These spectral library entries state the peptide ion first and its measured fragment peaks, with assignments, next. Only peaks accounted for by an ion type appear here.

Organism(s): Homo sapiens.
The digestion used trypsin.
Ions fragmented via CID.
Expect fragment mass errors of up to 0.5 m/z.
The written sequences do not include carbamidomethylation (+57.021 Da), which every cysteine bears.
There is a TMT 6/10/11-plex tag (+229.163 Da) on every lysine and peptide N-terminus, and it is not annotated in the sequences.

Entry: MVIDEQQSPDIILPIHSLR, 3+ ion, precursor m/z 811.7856
1273.6:0.201 y11
1160.5:0.306 b8
1073.4:0.216 b7 or b17++
949.4:0.211 y8 13C
948.5:0.321 y8
945.3:0.220 b6
856.5:0.124 b13++
836.2:0.179 y7 13C
835.4:0.295 y7
817.4:0.128 b5 or y7-H2O
743.4:0.150 b11++
723.3:0.451 y6 13C
722.3:1.000 y6
688.2:0.309 b4
681.2:0.228 y12++
637.7:0.490 y11++
580.7:0.173 b8++ or y10-NH3++
573.3:0.268 b3
512.2:0.126 y4
473.3:0.298 b6++
460.2:0.148 b2
Confidence in the match: 99%

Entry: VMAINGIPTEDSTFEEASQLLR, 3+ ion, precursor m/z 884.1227
1238.9:0.325 b21++
1092.4:0.131 y9
1018.0:0.203 b17++
945.4:0.139 y8
928.4:1.000 b7
862.2:0.815 y15++
816.3:0.216 y7
815.3:0.117 b6
687.3:0.145 y6
644.3:0.108 b4
616.2:0.205 y5
529.2:0.190 y4
401.3:0.243 y3
288.1:0.112 y2
Confidence in the match: 99%

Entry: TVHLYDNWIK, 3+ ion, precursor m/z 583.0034
686.2:0.241 b9++
680.4:0.104 b4
677.5:0.339 b9-H2O++
629.9:0.552 b8++
621.0:0.088 b8-H2O++
577.1:0.182 precursor-H2O+++
567.3:0.215 b3
490.3:0.144 y2 13C
489.3:0.679 y2
479.6:0.216 b6++
377.2:0.224 y1 13C
376.2:1.000 y1
Confidence in the match: 99%